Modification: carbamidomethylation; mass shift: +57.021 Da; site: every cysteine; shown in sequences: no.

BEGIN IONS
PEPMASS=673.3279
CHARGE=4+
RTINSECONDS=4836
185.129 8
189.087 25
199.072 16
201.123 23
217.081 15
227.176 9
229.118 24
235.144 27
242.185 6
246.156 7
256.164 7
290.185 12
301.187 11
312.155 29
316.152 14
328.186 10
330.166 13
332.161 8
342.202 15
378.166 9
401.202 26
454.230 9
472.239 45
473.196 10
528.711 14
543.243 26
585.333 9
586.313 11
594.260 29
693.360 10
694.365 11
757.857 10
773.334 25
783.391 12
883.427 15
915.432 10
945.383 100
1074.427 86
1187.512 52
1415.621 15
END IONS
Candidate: DTLAAISEVLYVDLLEGDTECHAR
Reliability: 99%
Molecular formula: C115H184N30O42S
Monoisotopic mass: 2689.2905 Da
Bonds covered: 12 of 23
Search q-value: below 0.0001
Protein match: La-related protein 7 (LARP7, Q4G0J3)
Residues: 473-496
Organism: Homo sapiens
Measured neutral mass: 2689.282 Da
Annotated peaks: {"185.13": "int(LA)", "189.09": "a2", "199.07": "b2-H2O", "201.12": "int(IS)", "217.08": "b2", "227.18": "int(LL)", "229.12": "int(EV)", "246.16": "y2", "256.16": "int(LAA)", "312.16": "b3-H2O", "316.15": "int(SEV)", "328.19": "int(VDL)", "330.17": "b3", "342.20": "int(EVL)", "378.17": "y6-H2O^2+", "401.20": "b4", "454.23": "b5-H2O", "472.24": "b5", "473.20": "y8^2+", "528.71": "y9-H2O^2+", "543.24": "y4", "594.26": "y10^2+", "757.86": "y13^2+", "773.33": "y6", "783.39": "b8-H2O", "945.38": "y8", "1074.43": "y9", "1187.51": "y10", "1415.62": "y12"}

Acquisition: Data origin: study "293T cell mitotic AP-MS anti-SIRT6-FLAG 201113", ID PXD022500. This sample is of Homo sapiens origin. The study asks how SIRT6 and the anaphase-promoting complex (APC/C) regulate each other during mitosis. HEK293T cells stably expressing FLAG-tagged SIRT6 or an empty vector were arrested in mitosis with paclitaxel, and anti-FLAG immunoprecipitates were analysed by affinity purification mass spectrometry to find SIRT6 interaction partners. Experimental condition: strain: HEK293T; material: cells; treatment: paclitaxel (mitotic arrest); time: mitosis; medium: DMEM with 10% fetal bovine serum; extract: anti-FLAG immunoprecipitation, in-gel digest. Digest: trypsin. Spectra were recorded on Q Exactive HF using HCD fragmentation.